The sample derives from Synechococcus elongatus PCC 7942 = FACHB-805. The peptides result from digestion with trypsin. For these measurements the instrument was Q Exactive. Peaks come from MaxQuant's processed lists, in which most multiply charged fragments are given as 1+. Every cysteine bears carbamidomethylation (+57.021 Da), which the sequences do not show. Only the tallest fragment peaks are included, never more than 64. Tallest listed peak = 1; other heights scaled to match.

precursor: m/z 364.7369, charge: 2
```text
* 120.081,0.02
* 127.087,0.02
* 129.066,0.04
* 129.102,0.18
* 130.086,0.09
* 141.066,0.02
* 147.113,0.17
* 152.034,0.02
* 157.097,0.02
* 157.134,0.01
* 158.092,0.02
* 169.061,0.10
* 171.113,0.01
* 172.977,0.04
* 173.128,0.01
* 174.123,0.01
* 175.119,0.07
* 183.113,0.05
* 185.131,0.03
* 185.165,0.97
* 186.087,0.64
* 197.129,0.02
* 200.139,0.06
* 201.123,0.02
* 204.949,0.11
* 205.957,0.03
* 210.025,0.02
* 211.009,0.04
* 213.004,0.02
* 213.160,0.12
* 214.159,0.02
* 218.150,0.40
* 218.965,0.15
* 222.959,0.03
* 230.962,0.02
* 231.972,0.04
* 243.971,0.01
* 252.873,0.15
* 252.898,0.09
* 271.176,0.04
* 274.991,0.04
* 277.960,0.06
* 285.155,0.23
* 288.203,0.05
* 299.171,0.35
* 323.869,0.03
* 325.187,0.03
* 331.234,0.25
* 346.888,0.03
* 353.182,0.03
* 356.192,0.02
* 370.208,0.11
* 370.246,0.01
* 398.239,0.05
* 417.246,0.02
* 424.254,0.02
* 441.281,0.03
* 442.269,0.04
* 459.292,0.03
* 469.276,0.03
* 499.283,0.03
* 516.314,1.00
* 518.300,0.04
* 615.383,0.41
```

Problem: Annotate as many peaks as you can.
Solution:
129.102 y1-18
130.086 y1-17
147.113 y1
157.097 int VG
158.092 int GQ-28
185.165 a2
186.087 int GQ
200.139 y2-18
201.123 y2-17
213.160 b2
218.150 y2
285.155 int VGQ
299.171 int GQI
331.234 y3
370.208 int GQIA
370.246 a4
398.239 b4
441.281 y4-18
442.269 y4-17
459.292 y4
499.283 y5-17
516.314 y5
615.383 y6

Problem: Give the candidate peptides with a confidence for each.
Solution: LVGQIAK
Estimated confidence: almost certain, 99%
Not ruled out: -

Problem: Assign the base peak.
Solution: The ion at m/z 516.314 is y5, corresponding to the last 5 residues (GQIAK), charge 1+.

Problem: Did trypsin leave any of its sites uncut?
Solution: None were missed.

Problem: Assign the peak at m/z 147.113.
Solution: For m/z 147.113, the assignment is y1: the last residue (K), charge 1+.

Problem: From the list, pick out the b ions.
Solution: b2 and b4.